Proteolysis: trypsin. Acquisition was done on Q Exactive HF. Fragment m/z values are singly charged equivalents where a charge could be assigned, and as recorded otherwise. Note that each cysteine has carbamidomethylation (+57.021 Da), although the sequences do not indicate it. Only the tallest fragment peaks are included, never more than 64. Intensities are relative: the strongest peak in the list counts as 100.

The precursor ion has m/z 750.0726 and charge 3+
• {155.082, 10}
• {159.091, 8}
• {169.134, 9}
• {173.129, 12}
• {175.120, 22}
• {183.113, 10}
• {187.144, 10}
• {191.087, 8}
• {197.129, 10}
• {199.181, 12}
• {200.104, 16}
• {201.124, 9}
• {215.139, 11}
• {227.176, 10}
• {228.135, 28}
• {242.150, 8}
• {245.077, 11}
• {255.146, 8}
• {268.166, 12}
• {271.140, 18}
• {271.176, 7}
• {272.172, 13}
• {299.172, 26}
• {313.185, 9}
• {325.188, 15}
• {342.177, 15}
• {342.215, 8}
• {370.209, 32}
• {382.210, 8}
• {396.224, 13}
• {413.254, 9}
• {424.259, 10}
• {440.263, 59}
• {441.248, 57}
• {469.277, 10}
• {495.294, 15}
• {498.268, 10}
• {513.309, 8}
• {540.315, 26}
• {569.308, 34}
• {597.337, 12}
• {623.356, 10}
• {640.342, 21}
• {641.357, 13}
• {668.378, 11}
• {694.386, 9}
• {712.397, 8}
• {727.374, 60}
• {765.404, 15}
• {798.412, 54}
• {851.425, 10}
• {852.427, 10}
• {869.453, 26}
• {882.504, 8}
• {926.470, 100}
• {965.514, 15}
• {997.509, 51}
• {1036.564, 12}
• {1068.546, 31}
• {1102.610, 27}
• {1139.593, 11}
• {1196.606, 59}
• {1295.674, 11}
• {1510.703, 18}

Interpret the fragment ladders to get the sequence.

Charge 3+ and m/z 750.0726 put the neutral mass of the precursor at 2247.196 Da.

y series, read from the C-terminus, starting from water plus a proton (19.018):
y1 175.120: +156.102 = R
y2 272.172: +97.052 = P
y4 440.263: +168.091 = a gap, perhaps A + P
y5 569.308: +129.045 = E
y6 640.342: +71.034 = A
y7 727.374: +87.032 = S
y8 798.412: +71.038 = A
y9 869.453: +71.041 = A
y10 926.470: +57.017 = G
y11 997.509: +71.039 = A
y12 1068.546: +71.037 = A
y13 1139.593: +71.047 = A
y14 1196.606: +57.013 = G
y15 1295.674: +99.068 = V
Subtracting the last y ion from MH+: 952.53 = residues not identified by this step

b series, read from the N-terminus, starting from a proton (1.007):
b(n) 228.135: +227.128 = a gap, perhaps A + R, or L/I + N, or Q + V
b(n) 299.172: +71.037 = A
b(n) 370.209: +71.037 = A
b(n) 441.248: +71.039 = A
b(n) 540.315: +99.067 = V
b(n) 597.337: +57.022 = G
b(n) 668.378: +71.041 = A

Across the two ladders, b 668.378 to the complement of y 1295.674: 285.16 = a gap, perhaps E + R, or V + W

Sequence with mass gaps: [227.128 Da]AAAVGA[285.16 Da]VGAAAGAASAE[168.091 Da]PR.

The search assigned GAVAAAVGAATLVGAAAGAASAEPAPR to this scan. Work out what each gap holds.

227.128: GAV, 227.127 by calculation
285.16: ATL, 285.169 by calculation
168.091: PA, 168.090 by calculation
Total: 2247.197 Da calculated, 2247.196 Da from the precursor.

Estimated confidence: confident
Assignments: y10 at 926.470; y7 at 727.374; y4 at 440.263; y14 at 1196.606; b6 at 441.248; y8 at 798.412; y11 at 997.509; y5 at 569.308; b5 at 370.209; y12 at 1068.546; b3 at 228.135; b4 at 299.172; b7 at 540.315; y9 at 869.453; y1 at 175.120; y6 at 640.342; internal GAAA at 271.140; internal GAA at 200.104; y2 at 272.172; b8 at 597.337; internal TL at 215.139; y15 at 1295.674; y13 at 1139.593; b9 at 668.378; internal TL-18 at 197.129; internal TL-28 at 187.144; y9-17 at 852.427; a6 at 413.254; internal AVA at 242.150; y2-17 at 255.146; a5 at 342.215; a4 at 271.176